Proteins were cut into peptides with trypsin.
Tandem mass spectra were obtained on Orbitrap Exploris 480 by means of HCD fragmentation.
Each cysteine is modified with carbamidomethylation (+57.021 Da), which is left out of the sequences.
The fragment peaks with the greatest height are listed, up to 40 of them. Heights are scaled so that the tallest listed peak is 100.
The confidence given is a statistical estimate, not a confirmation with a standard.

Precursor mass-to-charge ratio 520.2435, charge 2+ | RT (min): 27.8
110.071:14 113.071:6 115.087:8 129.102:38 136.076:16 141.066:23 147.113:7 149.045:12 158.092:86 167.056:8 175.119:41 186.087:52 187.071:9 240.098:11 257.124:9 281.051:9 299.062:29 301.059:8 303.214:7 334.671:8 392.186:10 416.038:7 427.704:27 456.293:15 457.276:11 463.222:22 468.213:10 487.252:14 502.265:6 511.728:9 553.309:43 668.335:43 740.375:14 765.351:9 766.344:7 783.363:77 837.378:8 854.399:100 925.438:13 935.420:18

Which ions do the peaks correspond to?
136.076 → imm Y
158.092 → a2
175.119 → y1
186.087 → b2
187.071 → internal AD
240.098 → b3-NH3
257.124 → b3
303.214 → y2
334.671 → y5(2+)
392.186 → y6(2+)
427.704 → y7(2+)
463.222 → y8(2+)
511.728 → precursor-NH3(2+)
553.309 → y4
668.335 → y5
765.351 → y6-H2O
783.363 → y6
837.378 → y7-NH3
854.399 → y7
925.438 → y8

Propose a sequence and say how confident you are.
NAADDSYKR, 99%

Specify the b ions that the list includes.
b2 and b3.

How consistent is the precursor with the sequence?
The error is -0.6 ppm relative to the theoretical m/z of 520.2438.